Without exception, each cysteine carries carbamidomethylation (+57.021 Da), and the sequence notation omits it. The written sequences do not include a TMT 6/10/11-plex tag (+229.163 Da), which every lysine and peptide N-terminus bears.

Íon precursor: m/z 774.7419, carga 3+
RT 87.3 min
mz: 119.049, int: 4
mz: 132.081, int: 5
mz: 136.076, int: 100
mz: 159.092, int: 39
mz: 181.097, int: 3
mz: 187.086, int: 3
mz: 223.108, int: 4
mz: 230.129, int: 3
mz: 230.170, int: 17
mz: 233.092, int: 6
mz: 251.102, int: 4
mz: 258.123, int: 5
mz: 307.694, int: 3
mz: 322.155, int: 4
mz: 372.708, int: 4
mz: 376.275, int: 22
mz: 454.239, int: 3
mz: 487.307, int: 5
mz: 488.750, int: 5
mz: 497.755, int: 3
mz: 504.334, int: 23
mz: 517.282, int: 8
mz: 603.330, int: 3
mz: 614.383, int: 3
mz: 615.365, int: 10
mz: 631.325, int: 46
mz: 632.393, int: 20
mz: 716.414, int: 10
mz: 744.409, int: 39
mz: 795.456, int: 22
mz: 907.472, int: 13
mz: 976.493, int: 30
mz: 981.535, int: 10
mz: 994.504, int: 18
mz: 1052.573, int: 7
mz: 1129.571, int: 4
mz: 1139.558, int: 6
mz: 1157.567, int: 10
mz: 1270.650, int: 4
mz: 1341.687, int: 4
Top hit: ASENIYSYLAWYQQK - secure, 99%
Modifications: only the fixed ones
Theoretical neutral mass: 2321.2098 Da
Precursor error: -2.5 ppm
Matched intensity: 93%
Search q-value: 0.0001
Order not shown by the fragments: A1-E3
Fragment assignments:
376.275	y1
504.334	y2
632.393	y3
795.456	y4
981.535	y5
1052.573	y6
517.282	b3
631.325	b4
744.409	b5
907.472	b6
994.504	b7
1157.567	b8
1270.650	b9
1341.687	b10
487.307	y2-NH3
614.383	y3-H2O
615.365	y3-NH3
976.493	b7-H2O
1139.558	b8-H2O
603.330	a4
716.414	a5
1129.571	a8
223.108	int(YS-CO)
230.129	int(AW-CO)
233.092	int(YS-H2O)
251.102	int(YS)
258.123	int(AW)
136.076	Imm-Y
159.092	Imm-W
230.170	whole tag

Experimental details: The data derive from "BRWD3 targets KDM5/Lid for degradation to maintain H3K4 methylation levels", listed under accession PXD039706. Organism(s): Drosophila melanogaster. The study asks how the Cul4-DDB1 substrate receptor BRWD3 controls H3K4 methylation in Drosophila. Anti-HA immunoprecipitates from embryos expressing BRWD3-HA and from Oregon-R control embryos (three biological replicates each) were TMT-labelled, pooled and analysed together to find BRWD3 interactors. Protein digestion was performed with trypsin. Tandem mass spectra were obtained on Orbitrap Fusion by means of HCD fragmentation.